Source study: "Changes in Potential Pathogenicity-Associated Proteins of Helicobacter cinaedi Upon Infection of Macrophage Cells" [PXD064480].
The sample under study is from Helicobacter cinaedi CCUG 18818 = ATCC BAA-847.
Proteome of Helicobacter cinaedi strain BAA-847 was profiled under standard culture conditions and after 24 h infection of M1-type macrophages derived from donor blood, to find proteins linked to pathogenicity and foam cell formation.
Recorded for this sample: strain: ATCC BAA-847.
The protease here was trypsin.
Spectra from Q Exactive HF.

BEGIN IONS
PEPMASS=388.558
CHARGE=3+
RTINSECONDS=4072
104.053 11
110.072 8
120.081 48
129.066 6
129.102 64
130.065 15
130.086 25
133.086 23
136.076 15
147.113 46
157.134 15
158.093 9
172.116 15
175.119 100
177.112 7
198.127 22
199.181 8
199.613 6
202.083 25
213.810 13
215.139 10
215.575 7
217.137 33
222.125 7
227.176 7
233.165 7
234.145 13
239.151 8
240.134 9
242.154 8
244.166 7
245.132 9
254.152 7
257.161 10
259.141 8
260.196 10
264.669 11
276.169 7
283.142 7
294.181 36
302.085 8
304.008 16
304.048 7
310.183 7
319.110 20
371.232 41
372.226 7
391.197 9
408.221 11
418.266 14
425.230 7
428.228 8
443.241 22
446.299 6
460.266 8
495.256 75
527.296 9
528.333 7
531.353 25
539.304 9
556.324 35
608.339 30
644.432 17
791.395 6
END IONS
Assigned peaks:
* 120.081 = b2-H2O²⁺
* 129.102 = y1-H2O
* 130.086 = y1-NH3
* 147.113 = y1
* 222.125 = b3²⁺
* 239.151 = b2-H2O
* 240.134 = b2-NH3
* 257.161 = b2
* 276.169 = y2-H2O
* 294.181 = y2
* 391.197 = y3-NH3
* 408.221 = y3
* 425.230 = b3-H2O
* 428.228 = internal QWI
* 443.241 = b3
* 495.256 = y4
* 528.333 = a4
* 556.324 = b4
* 608.339 = y5
Peptide matches:
  KQWIISNFK 99%
Modifications: none; Monoisotopic mass: 1162.6499 Da; Bonds covered: 7 of 8; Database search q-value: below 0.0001; Observed mass: 1162.652 Da; Order not shown by the fragments: K1-Q2